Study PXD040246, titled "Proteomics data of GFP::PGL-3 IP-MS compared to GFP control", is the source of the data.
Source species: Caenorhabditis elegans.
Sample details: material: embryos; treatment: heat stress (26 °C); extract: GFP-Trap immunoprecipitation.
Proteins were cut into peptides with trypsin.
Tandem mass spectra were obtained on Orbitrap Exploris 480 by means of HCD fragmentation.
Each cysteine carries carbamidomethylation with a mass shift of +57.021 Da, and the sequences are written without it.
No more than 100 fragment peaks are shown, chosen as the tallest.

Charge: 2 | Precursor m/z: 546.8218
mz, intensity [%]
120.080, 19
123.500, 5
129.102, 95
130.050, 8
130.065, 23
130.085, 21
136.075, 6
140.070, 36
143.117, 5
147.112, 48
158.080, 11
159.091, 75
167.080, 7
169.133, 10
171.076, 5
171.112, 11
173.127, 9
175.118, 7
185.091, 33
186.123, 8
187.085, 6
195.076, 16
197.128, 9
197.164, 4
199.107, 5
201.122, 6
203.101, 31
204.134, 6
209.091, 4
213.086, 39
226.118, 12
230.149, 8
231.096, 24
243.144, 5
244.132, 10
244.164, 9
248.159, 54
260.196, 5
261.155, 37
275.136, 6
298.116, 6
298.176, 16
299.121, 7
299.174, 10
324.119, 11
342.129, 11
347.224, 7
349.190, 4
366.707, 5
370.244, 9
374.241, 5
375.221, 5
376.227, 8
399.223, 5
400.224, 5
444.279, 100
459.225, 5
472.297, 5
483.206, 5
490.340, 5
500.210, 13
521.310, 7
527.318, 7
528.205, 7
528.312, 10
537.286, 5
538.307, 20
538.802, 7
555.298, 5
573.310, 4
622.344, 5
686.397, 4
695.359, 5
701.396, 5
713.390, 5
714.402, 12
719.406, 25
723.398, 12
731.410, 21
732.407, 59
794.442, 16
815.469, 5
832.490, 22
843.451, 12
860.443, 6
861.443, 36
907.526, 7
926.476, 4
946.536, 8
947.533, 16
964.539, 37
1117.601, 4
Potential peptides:
* KGLATTFINK [99%]
Modifications: none | Molecular formula: C50H85N13O14 | Error: -4.4 ppm | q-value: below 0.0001 | Protein's organism: Caenorhabditis elegans
What each peak is:
- imm(F), 120.08
- y1-H2O, 129.10
- y1-NH3, 130.09
- y1, 147.11
- b2, 186.12
- y2-H2O, 243.14
- y2-NH3, 244.13
- y2, 261.16
- b4, 370.24
- y3, 374.24
- y4, 521.31
- precursor-NH3(2+), 538.31
- y5, 622.34
- b7-H2O, 701.40
- b7, 719.41
- y6, 723.40
- y7, 794.44
- b8-NH3, 815.47
- b8, 832.49
- y8, 907.53
- b9, 946.54
- y9-NH3, 947.53
- y9, 964.54